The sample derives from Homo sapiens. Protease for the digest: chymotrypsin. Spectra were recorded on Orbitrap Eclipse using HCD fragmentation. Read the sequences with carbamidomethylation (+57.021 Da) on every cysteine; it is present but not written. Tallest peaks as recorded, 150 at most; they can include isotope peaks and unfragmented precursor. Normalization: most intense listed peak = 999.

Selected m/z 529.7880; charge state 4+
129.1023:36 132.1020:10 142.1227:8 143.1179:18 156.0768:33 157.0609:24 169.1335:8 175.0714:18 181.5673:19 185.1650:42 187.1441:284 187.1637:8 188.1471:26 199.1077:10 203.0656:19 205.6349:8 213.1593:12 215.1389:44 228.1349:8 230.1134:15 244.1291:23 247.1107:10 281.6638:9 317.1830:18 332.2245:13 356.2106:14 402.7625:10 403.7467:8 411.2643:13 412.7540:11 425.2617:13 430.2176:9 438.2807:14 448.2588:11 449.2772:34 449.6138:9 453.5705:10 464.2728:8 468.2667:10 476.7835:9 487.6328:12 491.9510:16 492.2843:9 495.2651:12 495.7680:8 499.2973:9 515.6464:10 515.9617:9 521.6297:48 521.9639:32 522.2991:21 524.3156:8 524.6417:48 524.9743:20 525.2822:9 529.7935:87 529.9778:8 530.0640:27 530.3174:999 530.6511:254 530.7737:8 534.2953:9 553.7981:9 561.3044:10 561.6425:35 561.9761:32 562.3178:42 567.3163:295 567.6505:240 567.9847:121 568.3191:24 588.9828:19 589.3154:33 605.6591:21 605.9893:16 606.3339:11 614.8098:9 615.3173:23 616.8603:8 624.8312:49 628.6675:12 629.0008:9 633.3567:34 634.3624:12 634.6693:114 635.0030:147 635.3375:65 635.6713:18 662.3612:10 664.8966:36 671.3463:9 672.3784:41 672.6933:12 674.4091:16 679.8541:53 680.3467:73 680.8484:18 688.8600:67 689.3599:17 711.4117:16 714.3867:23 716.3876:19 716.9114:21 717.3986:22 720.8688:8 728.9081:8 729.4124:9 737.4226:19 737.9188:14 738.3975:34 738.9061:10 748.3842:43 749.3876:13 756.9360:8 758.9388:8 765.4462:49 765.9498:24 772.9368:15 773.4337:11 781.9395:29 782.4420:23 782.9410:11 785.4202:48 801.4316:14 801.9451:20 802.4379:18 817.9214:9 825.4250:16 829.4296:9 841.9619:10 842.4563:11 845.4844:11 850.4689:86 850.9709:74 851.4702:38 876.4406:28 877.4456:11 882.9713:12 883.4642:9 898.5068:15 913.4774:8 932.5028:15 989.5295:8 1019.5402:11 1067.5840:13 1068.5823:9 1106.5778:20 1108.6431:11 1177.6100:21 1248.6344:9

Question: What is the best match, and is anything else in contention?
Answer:
* TLSDPETRVKIQDAHRLH, 99%

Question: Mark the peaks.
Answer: 156.0768 -> y1, 175.0714 -> internal-SD-28, 187.1441 -> a2, 188.1471 -> a2 M+1, 203.0656 -> internal-SD, 215.1389 -> b2, 281.6638 -> y4^2, 317.1830 -> y5^2, 425.2617 -> y3, 491.9510 -> y12^3, 492.2843 -> y12^3 M+1, 495.2651 -> y8^2, 495.7680 -> y8^2 M+1, 525.2822 -> precursor-18^4, 562.3178 -> y4, 567.3163 -> y14^3, 567.6505 -> y14^3 M+1, 567.9847 -> y14^3 M+2, 568.3191 -> y14^3 M+3, 605.6591 -> y15^3, 605.9893 -> y15^3 M+1, 633.3567 -> y5, 634.3624 -> y5 M+1, 634.6693 -> y16^3, 635.0030 -> y16^3 M+1, 635.3375 -> y16^3 M+2, 635.6713 -> y16^3 M+3, 711.4117 -> internal-PETRVK, 728.9081 -> y12-17^2, 729.4124 -> y12-17^2 M+1, 737.4226 -> y12^2, 737.9188 -> y12^2 M+1, 748.3842 -> y6, 749.3876 -> y6 M+1, 801.9451 -> y13^2, 841.9619 -> y14-17^2, 842.4563 -> y14-17^2 M+1, 850.4689 -> y14^2, 850.9709 -> y14^2 M+1, 851.4702 -> y14^2 M+2, 876.4406 -> y7, 877.4456 -> y7 M+1, 989.5295 -> y8